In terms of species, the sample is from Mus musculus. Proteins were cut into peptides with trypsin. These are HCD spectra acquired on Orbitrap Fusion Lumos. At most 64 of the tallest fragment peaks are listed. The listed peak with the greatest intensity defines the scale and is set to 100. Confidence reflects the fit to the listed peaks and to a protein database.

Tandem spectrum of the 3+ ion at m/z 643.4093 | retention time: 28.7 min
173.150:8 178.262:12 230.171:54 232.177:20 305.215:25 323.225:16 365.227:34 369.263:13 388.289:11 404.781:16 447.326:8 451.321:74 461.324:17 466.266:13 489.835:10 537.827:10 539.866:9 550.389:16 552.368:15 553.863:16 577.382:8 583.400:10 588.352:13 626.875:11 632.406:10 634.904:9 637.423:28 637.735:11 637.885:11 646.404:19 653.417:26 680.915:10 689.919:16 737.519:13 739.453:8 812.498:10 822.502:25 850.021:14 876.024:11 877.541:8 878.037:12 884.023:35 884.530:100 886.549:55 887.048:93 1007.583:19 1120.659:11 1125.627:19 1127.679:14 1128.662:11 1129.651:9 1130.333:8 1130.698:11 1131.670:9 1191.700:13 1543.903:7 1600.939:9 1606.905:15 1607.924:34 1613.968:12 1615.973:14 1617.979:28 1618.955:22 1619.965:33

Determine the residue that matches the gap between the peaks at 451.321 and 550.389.
Delta = 99.068; match: valine (V) (residue mass 99.068).

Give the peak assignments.
y1 (451.321), y2 (550.389), y3 (637.423), y5 (822.502), y7 (1007.583), y8 (1120.659), y9 (1191.700), b1 (737.519), b1(2+) (369.263), b2(2+) (404.781), b3(2+) (461.324), b4(2+) (489.835), b5(2+) (553.863), b7(2+) (646.404), b8(2+) (689.919), b9(2+) (739.453), b7-NH3(2+) (637.885), b8-H2O(2+) (680.915), p-NH3(3+) (637.735), intact tag (305.215)

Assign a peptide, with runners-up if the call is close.
[TMTpro]-K[TMTpro]ALGQGQSVK[TMTpro] (very strong, 99%)

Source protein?
Nicotinamide/nicotinic acid mononucleotide adenylyltransferase 3 (Nmnat3, Q99JR6), residues 206 to 215.

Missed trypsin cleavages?
No cut occurred after K1, so the count is 1.